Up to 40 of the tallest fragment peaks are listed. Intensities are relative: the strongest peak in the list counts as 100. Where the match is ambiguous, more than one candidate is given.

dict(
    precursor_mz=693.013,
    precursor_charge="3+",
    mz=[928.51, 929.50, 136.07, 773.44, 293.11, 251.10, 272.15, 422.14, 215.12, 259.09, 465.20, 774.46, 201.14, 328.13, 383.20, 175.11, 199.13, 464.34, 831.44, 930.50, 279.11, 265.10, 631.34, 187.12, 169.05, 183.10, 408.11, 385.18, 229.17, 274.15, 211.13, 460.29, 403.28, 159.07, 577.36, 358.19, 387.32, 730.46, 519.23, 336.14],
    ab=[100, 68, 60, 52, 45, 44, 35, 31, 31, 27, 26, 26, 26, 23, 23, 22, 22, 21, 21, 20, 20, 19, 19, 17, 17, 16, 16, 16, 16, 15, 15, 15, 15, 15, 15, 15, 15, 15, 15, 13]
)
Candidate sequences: no confident match
Neutral mass: 2076.017 Da

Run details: Material from Mus musculus was analysed. Source instrument: Orbitrap Fusion Lumos. Expect fragment mass errors of up to 0.5 m/z.